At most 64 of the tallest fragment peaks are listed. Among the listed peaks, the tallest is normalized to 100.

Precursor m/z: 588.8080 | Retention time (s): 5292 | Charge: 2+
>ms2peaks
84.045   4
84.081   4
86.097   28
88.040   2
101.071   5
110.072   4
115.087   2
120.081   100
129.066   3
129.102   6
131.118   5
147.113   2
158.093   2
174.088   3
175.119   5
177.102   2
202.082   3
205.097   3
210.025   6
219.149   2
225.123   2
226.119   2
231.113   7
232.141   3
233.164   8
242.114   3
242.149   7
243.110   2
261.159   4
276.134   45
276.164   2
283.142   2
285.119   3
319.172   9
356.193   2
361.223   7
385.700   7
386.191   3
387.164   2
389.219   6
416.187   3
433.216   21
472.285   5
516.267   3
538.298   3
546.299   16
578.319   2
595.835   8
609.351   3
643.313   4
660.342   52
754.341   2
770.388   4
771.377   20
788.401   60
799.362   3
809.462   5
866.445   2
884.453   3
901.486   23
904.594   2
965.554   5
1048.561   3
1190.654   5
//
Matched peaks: 175.12 y1 | 232.14 y2 | 319.17 y3 | 433.22 y4 | 546.30 y5 | 660.34 y6 | 788.40 y7 | 901.49 y8 | 1048.56 y9 | 129.07 b2 | 276.13 b3 | 389.22 b4 | 158.09 y1-NH3 | 416.19 y4-NH3 | 643.31 y6-NH3 | 770.39 y7-H2O | 771.38 y7-NH3 | 385.70 y7-H2O++ | 386.19 y7-NH3++ | 884.45 y8-NH3 | 516.27 y9-NH3++ | 101.07 a2 | 361.22 a4 | 174.09 int(NS-CO) | 177.10 int(GF-CO) | 202.08 int(NS) | 205.10 int(GF) | 233.16 int(FL-CO) | 242.15 int(LQ) | 243.11 int(QN) | 261.16 int(FL) | 356.19 int(LQN) | 84.05 immonium Q-NH3 | 86.10 immonium L/I | 120.08 immonium F
Call: AGFLQNLNSGR
Reliability: 0.99
Chemical formula: C50H81N17O16
Matched intensity: 82%
Observed mass: 1175.601 Da

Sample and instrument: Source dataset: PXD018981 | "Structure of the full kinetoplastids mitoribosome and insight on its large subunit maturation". Organisms in this study: Leishmania tarentolae and Trypanosoma cruzi cruzi. Protein cleavage by trypsin. Acquisition instrument: Q Exactive.